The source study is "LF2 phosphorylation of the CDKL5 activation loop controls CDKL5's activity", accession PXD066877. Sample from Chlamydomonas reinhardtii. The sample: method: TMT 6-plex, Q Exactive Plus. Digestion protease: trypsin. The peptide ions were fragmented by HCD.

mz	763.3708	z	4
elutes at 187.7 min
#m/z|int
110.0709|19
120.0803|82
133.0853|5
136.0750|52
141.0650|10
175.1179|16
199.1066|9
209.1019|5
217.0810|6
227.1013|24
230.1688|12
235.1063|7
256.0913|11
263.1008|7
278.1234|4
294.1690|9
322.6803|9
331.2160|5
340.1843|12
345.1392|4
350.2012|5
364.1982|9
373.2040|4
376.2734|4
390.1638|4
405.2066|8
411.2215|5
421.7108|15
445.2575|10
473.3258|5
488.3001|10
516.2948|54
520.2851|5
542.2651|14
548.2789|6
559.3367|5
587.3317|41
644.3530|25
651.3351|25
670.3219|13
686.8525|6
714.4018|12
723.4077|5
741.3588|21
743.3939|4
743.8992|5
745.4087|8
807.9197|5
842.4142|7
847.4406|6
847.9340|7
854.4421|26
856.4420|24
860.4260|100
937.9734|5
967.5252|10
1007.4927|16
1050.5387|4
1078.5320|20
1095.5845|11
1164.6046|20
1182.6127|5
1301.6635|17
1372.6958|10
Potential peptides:
* (+229.16)-TGGAAGTDFAYPELAHS(+79.97)QILAQHTER (99%)
Formula: C127[13C]4H202N36[15N]O45P
Precursor mass error: +1.4 ppm
Protein: PF6 protein (CHLRE_10g434400v5, Q9ATK5)
Protein positions: 2002-2027
Protein's organism: Chlamydomonas reinhardtii
Stretches of unproven order: T7-D8, Y11-S17, T24-E25
Matched peaks: {"immonium H": 110.07, "immonium F": 120.08, "immonium Y": 136.08, "y1": 175.12, "int PE-CO": 199.11, "int AH": 209.10, "int TD": 217.08, "int PE": 227.10, "cleaved tag": 230.17, "int AY": 235.11, "int DF": 263.10, "b1": 331.22, "int PEL": 340.18, "int AGTD": 345.14, "int YPE": 390.16, "y3": 405.21, "int PELA": 411.22, "b3": 445.26, "a4": 488.30, "b4": 516.29, "y4": 542.27, "int PELAH": 548.28, "a5": 559.34, "b5": 587.33, "b6": 644.35, "y11-H3PO4++": 651.34, "y5": 670.32, "y12-H3PO4++": 686.85, "y6": 741.36, "y13-H3PO4++": 743.39, "y13-H3PO4++ isotope": 743.90, "y14-H3PO4++": 807.92, "b8-H2O": 842.41, "y7": 854.44, "y15-H3PO4++": 856.44, "b8": 860.43, "y16-H3PO4++": 937.97, "y8": 967.53, "b9": 1007.49, "a10": 1050.54, "b10": 1078.53, "y9": 1095.58, "y10-H3PO4": 1164.60, "y11-H3PO4": 1301.66, "y12-H3PO4": 1372.70}